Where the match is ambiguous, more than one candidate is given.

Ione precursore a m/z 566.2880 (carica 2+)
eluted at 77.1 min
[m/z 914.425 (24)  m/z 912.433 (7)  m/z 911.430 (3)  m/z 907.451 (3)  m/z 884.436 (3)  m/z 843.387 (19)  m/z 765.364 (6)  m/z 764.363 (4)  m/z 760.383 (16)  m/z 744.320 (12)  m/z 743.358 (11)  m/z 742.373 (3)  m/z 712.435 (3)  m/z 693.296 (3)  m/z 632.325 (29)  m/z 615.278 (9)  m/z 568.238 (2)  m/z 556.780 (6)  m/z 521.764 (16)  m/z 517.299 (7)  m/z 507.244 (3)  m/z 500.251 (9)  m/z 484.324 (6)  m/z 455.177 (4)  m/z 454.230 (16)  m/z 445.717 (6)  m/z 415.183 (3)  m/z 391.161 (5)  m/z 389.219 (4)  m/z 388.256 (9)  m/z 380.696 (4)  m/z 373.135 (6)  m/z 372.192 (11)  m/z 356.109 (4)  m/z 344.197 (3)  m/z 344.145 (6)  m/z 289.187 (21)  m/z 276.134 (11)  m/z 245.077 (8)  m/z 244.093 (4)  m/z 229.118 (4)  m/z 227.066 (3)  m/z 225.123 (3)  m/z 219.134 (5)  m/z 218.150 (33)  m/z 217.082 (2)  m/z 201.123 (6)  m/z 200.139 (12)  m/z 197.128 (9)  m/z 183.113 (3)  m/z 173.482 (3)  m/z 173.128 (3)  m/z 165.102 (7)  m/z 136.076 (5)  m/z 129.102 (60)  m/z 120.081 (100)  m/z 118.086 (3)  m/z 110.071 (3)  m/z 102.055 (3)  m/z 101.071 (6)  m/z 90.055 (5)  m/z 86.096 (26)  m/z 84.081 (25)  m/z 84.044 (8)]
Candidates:
1. [Gln->pyro-Glu]-QLFQDEVAKA, probability 99%
Error: +0.6 ppm; Backbone bonds with an ion: 8 of 9; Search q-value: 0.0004; Taxon: Homo sapiens; Residues whose order the peaks leave open: Q1-L2
Explained peaks: immonium F at 120.081, y2 at 218.150, y6 at 632.325, immonium L/I at 86.096, immonium K-NH3 at 84.081, b8 at 914.425, y3 at 289.187, b7 at 843.387, y8^2 at 454.230, b9^2 at 521.764, y7 at 760.383, y2-H2O at 200.139, b6 at 744.320, y7-NH3 at 743.358, int(FQ) at 276.134, b3 at 372.192, b4 at 500.251, b5 at 615.278, y4 at 388.256, a2 at 197.128, a1 at 84.044, int(DE) at 245.077, y5 at 517.299, y2-NH3 at 201.123, y8-NH3^2 at 445.717, int(QDE) at 373.135, immonium Q at 101.071, int(DEV) at 344.145, int(FQD) at 391.161, y1 at 90.055, int(QD) at 244.093, y7^2 at 380.696, int(LFQ) at 389.219, int(EV) at 229.118, a3 at 344.197, y8 at 907.451, immonium E at 102.055, int(DE-H2O) at 227.066, int(DEVA) at 415.183, b2 at 225.123, y7-H2O at 742.373, int(DE-CO) at 217.082

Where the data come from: The sample originates from Homo sapiens. Recorded for this sample: run type: fraction series; strain: SK-N-MC expressing HLA-A*02:01; material: cells; health: Ewing sarcoma; treatment: interferon gamma; dose: 100 IU/mL; time: 24 h; extract: HLA class I peptides (bb7.2 immunoprecipitation); fraction: 7. The spectra come from peptides that were not subjected to protease digestion. Setup: Orbitrap Fusion, HCD.